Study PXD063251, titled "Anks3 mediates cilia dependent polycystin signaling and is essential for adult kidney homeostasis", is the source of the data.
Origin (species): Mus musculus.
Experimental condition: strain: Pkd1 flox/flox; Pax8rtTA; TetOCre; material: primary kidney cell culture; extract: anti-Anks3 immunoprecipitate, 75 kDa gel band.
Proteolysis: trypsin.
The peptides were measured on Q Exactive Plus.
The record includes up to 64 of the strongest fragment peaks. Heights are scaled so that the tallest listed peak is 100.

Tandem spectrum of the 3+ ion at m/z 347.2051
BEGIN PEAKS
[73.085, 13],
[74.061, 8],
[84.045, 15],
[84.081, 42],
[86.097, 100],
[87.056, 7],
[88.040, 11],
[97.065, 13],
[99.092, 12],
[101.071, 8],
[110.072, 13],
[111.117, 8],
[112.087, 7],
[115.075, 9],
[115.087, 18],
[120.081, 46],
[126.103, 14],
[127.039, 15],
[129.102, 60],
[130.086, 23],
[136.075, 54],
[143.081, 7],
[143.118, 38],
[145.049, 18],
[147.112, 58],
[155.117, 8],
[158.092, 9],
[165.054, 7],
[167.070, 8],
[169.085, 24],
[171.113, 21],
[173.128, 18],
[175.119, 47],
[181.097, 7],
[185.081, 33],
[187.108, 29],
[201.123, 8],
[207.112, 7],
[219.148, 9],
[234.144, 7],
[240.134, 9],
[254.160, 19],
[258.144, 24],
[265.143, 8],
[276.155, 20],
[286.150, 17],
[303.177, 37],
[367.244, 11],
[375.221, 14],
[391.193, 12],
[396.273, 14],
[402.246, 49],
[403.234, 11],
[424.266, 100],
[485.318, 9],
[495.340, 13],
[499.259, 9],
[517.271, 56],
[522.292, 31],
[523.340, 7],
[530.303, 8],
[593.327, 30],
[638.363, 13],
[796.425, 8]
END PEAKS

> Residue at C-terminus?
Arginine, R.

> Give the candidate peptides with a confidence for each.
RPLGVDVQR
Posterior probability: 0.99
Lower-ranked matches: none

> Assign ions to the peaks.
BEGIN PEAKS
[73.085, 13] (?),
[74.061, 8] (?),
[84.045, 15] (imm. Q-NH3),
[84.081, 42] (?),
[86.097, 100] (imm. L/I),
[87.056, 7] (?),
[88.040, 11] (imm. D),
[97.065, 13] (?),
[99.092, 12] (?),
[101.071, 8] (imm. Q),
[110.072, 13] (?),
[111.117, 8] (?),
[112.087, 7] (imm. R-NH3),
[115.075, 9] (?),
[115.087, 18] (?),
[120.081, 46] (?),
[126.103, 14] (?),
[127.039, 15] (?),
[129.102, 60] (?),
[130.086, 23] (?),
[136.075, 54] (?),
[143.081, 7] (?),
[143.118, 38] (?),
[145.049, 18] (?),
[147.112, 58] (?),
[155.117, 8] (?),
[158.092, 9] (y1-NH3),
[165.054, 7] (?),
[167.070, 8] (?),
[169.085, 24] (?),
[171.113, 21] (?),
[173.128, 18] (?),
[175.119, 47] (y1),
[181.097, 7] (?),
[185.081, 33] (?),
[187.108, 29] (?),
[201.123, 8] (?),
[207.112, 7] (?),
[219.148, 9] (?),
[234.144, 7] (?),
[240.134, 9] (?),
[254.160, 19] (b2),
[258.144, 24] (?),
[265.143, 8] (?),
[276.155, 20] (?),
[286.150, 17] (y2-NH3),
[303.177, 37] (y2),
[367.244, 11] (b3),
[375.221, 14] (?),
[391.193, 12] (?),
[396.273, 14] (a4),
[402.246, 49] (y3),
[403.234, 11] (?),
[424.266, 100] (b4),
[485.318, 9] (?),
[495.340, 13] (a5),
[499.259, 9] (y4-H2O),
[517.271, 56] (y4),
[522.292, 31] (?),
[523.340, 7] (b5),
[530.303, 8] (?),
[593.327, 30] (?),
[638.363, 13] (b6),
[796.425, 8] (?)
END PEAKS

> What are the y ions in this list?
y1, y2, y3 and y4.

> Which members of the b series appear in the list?
b2, b3, b4, b5 and b6.

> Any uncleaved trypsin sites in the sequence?
Missed sites: 0.